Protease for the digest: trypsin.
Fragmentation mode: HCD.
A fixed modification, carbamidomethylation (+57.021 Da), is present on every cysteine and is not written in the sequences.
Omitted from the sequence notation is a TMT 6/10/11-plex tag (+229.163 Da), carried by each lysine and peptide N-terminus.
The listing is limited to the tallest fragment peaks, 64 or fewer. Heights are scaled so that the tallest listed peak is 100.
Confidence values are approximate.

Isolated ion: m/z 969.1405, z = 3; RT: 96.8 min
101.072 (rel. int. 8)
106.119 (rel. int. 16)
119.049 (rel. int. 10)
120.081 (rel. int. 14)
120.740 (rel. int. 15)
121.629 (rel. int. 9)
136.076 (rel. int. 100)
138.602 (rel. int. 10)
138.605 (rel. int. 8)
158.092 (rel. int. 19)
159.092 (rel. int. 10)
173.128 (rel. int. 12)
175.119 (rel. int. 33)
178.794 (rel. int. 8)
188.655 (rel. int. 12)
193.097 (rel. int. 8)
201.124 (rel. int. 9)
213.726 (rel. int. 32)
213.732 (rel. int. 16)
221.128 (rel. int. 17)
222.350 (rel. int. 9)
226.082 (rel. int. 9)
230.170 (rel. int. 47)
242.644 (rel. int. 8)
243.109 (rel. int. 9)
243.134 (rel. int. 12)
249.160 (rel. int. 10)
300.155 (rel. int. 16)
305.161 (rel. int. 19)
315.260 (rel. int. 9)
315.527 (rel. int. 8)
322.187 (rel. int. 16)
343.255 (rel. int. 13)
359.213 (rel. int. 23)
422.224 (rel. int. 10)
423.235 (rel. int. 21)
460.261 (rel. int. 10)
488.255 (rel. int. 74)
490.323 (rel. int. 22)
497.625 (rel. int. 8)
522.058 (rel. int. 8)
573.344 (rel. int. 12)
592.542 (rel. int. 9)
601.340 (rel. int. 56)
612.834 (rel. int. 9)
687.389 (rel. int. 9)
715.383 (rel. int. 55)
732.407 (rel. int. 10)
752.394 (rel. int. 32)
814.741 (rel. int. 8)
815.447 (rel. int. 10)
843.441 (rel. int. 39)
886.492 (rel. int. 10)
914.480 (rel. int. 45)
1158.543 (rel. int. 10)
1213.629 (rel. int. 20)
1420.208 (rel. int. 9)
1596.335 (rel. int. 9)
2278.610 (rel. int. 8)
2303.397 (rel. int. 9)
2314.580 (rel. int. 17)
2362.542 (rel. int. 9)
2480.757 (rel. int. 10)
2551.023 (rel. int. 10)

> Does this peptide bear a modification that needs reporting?
No, nothing to report.

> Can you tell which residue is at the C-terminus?
Arginine, R.

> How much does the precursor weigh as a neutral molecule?
Using (m/z − 1.00728) × 3, the mass is 2904.400 Da.

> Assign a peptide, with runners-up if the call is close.
EELNQAIADYLGSNGYADSLETFR, probability 0.99

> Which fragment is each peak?
136.08 imm(Y), 488.26 b2, 601.34 b3, 715.38 b4, 230.17 whole tag, 914.48 b6, 843.44 b5, 175.12 y1, 752.39 y6, 359.21 b1, 423.24 y3, 1213.63 b9, 305.16 y2-NH3, 158.09 y1-NH3, 322.19 y2, 300.16 internal-IAD, 120.08 imm(F), 243.13 internal-EL, 173.13 internal-SL-CO, 573.34 a3, 460.26 a2, 815.45 a5, 1158.54 y10, 687.39 a4, 201.12 internal-SL, 243.11 internal-NQ, 101.07 imm(Q)

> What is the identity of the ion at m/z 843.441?
m/z 843.441 represents b5, namely the first 5 residues (EELNQ), charge 1+.

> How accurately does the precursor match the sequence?
+0.6 ppm, based on a calculated m/z of 969.1400.

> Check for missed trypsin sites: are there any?
No, none.